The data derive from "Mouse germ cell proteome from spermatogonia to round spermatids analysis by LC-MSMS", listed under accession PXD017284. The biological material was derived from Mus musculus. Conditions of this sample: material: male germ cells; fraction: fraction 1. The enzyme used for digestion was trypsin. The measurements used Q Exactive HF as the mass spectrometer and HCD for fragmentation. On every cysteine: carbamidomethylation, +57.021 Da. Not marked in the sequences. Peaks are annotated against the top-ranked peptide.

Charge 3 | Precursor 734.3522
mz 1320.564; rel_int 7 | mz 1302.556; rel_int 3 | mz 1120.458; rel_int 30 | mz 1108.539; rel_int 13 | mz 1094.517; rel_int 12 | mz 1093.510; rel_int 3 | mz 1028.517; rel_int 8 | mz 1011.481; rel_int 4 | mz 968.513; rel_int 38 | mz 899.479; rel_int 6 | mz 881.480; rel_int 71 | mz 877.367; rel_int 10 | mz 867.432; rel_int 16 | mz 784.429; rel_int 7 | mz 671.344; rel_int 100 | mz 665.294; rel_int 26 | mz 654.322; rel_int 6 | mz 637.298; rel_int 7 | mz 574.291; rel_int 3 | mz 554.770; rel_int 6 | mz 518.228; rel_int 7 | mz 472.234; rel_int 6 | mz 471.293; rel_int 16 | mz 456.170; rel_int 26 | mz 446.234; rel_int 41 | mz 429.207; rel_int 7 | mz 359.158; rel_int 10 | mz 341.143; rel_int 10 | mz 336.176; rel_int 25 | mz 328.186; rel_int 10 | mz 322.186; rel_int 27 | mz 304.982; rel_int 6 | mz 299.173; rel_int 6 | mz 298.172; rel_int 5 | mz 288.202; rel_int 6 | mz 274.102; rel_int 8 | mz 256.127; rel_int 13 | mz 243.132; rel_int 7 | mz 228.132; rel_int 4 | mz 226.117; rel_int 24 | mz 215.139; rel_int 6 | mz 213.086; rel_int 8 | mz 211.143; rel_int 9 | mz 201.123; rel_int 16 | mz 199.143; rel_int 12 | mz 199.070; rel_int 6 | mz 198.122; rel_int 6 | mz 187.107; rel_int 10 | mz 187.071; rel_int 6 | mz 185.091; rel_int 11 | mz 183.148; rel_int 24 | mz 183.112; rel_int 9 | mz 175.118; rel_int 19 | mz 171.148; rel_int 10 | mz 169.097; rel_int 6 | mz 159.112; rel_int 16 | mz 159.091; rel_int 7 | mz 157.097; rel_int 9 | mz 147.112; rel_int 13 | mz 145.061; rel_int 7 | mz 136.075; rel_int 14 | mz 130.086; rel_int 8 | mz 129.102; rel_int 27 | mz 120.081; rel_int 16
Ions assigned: 175.118: y1 | 446.234: y4 | 574.291: y5 | 671.344: y6 | 336.176: y6++ | 784.429: y7 | 881.480: y8 | 968.513: y9 | 518.228: b4 | 665.294: b5 | 877.367: b7 | 1120.458: b9 | 1320.564: b11 | 429.207: y4-NH3 | 654.322: y6-NH3 | 1302.556: b11-H2O | 637.298: a5 | 157.097: internal-SP-CO | 183.112: internal-IS-H2O | 183.148: internal-PL-CO | 185.091: internal-SP | 198.122: internal-PQ-CO | 201.123: internal-IS | 211.143: internal-PL | 213.086: internal-PD | 226.117: internal-PQ | 341.143: internal-PDQ | 456.170: internal-PDQD | 120.081: imm. F
Match: KMEEFPDQDISPLPQPSSR - very high
Modifications: none
Elemental formula: C95H149N25O33S
Calculated mass: 2200.0470 Da
Bonds covered: 11 of 18
Species: Mus musculus
Observed mass: 2200.035 Da
Order not shown by the fragments: K1-E4, P6-D7, Q8-D9, P16-S18
Likely also present: VVEIEAEIDPQVK, 2+, precursor 734.89. Ions: 147.112: y1 | 199.143: b2 | 328.186: b3 | 471.293: y4 | 899.479: y8 | 1028.517: y9